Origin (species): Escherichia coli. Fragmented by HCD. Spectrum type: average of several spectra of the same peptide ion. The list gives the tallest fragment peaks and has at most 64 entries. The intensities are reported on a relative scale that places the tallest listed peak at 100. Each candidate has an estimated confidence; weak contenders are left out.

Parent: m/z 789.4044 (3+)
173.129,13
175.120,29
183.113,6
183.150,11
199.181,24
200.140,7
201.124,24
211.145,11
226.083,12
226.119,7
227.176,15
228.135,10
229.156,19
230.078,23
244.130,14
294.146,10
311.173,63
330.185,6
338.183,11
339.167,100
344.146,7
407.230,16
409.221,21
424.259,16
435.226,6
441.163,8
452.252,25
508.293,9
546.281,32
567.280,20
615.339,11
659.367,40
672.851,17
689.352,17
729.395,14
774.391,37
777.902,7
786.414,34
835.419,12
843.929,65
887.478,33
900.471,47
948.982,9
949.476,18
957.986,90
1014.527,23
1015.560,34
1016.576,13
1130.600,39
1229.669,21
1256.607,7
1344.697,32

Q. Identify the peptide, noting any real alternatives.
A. Q(-17.03)NLLDIDNLDVDKLDIHAYR (prob. 0.99)

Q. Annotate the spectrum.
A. 175.120 -> y1, 199.181 -> internal LL-CO, 200.140 -> internal NL-CO, 226.083 -> b2, 227.176 -> internal LL, 228.135 -> internal NL, 230.078 -> internal DN, 244.130 -> internal DK, 311.173 -> a3, 330.185 -> y5++, 338.183 -> y2, 339.167 -> b3, 344.146 -> internal DID, 409.221 -> y3, 424.259 -> a4, 435.226 -> b4-NH3, 452.252 -> b4, 508.293 -> y8++, 546.281 -> y4, 567.280 -> b5, 615.339 -> y10++, 659.367 -> y5, 672.851 -> y11++, 729.395 -> y12++, 774.391 -> y6, 777.902 -> y13-NH3++, 786.414 -> y13++, 835.419 -> y14-NH3++, 843.929 -> y14++, 887.478 -> y7, 900.471 -> y15++, 948.982 -> y16-H2O++, 949.476 -> y16-NH3++, 957.986 -> y16++, 1014.527 -> y17++, 1130.600 -> y9, 1229.669 -> y10, 1344.697 -> y11

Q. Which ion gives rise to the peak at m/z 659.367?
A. m/z 659.367 is identified as y5, representing the last 5 residues (IHAYR), charge 1+.